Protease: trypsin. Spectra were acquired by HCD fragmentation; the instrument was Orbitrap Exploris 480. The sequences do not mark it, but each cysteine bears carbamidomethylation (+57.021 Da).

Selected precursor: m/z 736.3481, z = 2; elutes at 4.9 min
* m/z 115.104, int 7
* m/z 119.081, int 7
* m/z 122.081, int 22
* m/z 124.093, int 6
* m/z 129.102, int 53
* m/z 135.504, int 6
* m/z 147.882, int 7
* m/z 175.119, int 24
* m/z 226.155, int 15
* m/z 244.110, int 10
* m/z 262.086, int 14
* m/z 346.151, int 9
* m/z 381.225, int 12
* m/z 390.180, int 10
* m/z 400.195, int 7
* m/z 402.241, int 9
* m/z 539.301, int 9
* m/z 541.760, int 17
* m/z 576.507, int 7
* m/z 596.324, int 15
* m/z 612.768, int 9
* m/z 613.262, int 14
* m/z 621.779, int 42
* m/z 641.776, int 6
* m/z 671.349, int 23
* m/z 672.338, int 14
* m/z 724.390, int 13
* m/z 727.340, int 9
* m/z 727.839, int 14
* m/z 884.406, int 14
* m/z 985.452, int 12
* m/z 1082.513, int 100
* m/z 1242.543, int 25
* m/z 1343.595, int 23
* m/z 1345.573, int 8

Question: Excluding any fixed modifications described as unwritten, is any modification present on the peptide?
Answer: No, none to report.

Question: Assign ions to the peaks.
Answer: y1 +R (175.119), y4 +GAV (402.241), y5 +H (539.301), y6 +G (596.324), y7 +Q (724.390), y8 +C (884.406), y9 +T (985.452), y10 +P (1082.513), y10^2 (541.760), y11 +C (1242.543), y11^2 (621.779), y12 +T (1343.595), b3 +KTC (390.180), y11-H2O^2 (612.768), y11-NH3^2 (613.262), prec-H2O^2 (727.340), prec-NH3^2 (727.839), internal-TC (262.086)

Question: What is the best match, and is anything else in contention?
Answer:
  KTCPTCQGHGAVR (0.99)

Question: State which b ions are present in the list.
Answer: b3.

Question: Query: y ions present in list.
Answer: y1, y4, y5, y6, y7, y8, y9, y10, y11 and y12.

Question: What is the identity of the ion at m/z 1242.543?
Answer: That's y11 at m/z 1242.543, in other words the last 11 residues (CPTCQGHGAVR), charge 1+.